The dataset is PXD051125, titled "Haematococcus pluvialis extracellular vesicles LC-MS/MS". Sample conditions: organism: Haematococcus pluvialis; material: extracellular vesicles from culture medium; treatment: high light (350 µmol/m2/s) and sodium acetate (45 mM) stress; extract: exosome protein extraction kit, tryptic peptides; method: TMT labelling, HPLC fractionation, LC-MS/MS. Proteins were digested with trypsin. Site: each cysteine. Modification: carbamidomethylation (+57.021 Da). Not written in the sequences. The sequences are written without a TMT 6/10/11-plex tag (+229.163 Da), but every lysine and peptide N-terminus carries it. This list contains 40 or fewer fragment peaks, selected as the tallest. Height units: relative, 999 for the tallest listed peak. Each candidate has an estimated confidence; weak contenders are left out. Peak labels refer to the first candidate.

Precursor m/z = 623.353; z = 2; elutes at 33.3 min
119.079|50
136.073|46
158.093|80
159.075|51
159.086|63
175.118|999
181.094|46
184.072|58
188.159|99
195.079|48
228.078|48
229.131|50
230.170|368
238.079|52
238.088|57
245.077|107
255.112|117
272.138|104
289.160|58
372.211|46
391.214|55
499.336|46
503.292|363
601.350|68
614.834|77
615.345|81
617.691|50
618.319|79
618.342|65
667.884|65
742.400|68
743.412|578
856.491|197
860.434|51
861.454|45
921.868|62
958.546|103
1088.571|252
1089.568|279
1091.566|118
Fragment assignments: 175.118 (y1); 289.160 (y2); 503.292 (y4); 618.319 (y5); 860.434 (y7); 499.336 (b3); 743.412 (b5); 856.491 (b6); 158.093 (y1-NH3); 272.138 (y2-NH3); 614.834 (precursor-NH3²⁺); 245.077 (int(ED)); 230.170 (whole tag)
Best hit: GVIEDITNR (prob. 0.99)
Modified residues: only the fixed ones | Theoretical neutral mass: 1244.6928 Da | Share of listed intensity explained: 59% | Backbone bonds with an ion: 7 of 8 | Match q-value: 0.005 | Neutral mass: 1244.691 Da